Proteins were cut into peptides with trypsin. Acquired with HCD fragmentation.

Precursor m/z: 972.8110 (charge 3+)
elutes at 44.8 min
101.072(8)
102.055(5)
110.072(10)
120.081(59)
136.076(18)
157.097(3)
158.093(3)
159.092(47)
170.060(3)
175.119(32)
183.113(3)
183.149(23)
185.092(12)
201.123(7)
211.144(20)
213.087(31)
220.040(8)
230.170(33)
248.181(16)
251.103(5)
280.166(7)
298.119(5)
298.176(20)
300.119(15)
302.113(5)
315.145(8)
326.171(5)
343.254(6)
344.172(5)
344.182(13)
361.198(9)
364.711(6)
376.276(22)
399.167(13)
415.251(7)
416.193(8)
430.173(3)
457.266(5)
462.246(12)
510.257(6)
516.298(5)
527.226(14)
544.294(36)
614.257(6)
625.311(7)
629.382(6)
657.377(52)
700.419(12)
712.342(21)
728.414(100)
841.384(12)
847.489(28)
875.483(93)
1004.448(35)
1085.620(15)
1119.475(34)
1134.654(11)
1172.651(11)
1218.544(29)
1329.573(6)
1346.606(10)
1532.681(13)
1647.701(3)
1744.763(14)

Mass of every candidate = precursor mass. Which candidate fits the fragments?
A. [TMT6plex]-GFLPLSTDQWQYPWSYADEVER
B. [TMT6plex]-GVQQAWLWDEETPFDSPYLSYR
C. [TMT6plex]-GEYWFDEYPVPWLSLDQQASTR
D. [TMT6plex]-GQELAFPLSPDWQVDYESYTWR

Answer: D ([TMT6plex]-GQELAFPLSPDWQVDYESYTWR).

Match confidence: 0.99
Ions assigned:
mz,ion
175.12,y1
361.20,y2
462.25,y3
625.31,y4
712.34,y5
841.38,y6
1004.45,y7
1119.48,y8
1218.54,y9
1346.61,y10
1532.68,y11
1647.70,y12
1744.76,y13
415.25,b2
544.29,b3
657.38,b4
728.41,b5
875.48,b6
1085.62,b8
1172.65,b9
158.09,y1-17
344.17,y2-17
1329.57,y10-17
516.30,a3
629.38,a4
700.42,a5
847.49,a6
157.10,internal SP-28
183.11,internal LS-18
183.15,internal PL-28
185.09,internal SP
201.12,internal LS
211.14,internal PL
213.09,internal PD
251.10,internal SY
280.17,internal PLS-18
298.18,internal PLS
300.12,internal SPD
302.11,internal DW
315.15,internal WQ
399.17,internal PDW
430.17,internal DWQ
510.26,internal PLSPD
527.23,internal PDWQ
101.07,imm Q
102.06,imm E
120.08,imm F
136.08,imm Y
159.09,imm W
230.17,tag ion